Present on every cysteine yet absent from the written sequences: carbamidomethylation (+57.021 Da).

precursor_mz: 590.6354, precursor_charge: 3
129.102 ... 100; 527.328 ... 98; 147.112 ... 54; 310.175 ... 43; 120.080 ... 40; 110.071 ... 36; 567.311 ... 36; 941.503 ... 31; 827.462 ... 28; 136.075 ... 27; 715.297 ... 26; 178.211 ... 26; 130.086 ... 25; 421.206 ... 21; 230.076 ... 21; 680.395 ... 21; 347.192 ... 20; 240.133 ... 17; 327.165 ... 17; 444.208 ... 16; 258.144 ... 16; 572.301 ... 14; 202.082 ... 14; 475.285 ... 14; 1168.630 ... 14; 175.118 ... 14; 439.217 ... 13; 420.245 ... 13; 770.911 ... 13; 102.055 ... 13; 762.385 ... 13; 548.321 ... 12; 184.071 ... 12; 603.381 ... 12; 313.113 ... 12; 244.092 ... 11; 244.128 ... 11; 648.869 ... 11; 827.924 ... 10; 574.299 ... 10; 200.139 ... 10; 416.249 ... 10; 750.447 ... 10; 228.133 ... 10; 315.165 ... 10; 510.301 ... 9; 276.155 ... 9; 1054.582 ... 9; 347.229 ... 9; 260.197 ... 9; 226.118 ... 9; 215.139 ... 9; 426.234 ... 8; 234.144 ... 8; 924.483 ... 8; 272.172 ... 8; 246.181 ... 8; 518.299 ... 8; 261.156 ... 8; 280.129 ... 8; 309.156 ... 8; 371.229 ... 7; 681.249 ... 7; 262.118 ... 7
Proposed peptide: NDNEKNINFIKEYK via the M+1 peak - 90%
Formula: C78H121N21O26; Calculated mass: 1767.8792 Da; Intensity explained: 50%; Cleavages seen: 12 of 13; Order not fixed by the main ion series: N3-E4
Ion assignments: immonium E (102.055), immonium F (120.080), y1-H2O (129.102), y1-NH3 (130.086), immonium Y (136.075), y1 (147.112), a2 (202.082), b2 (230.076), y2 (310.175), internal-IKE (371.229), y3-H2O (421.206), y3 (439.217), internal-FIKE (518.299), y4 (567.311), y10++ (648.869), y5 (680.395), b6 (715.297), y6 (827.462), y13++ (827.924), y7-NH3 (924.483), y7 (941.503), y8 (1054.582), y9 (1168.630)

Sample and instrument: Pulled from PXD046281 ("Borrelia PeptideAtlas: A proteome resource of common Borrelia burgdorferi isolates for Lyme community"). This sample is of Borreliella burgdorferi origin.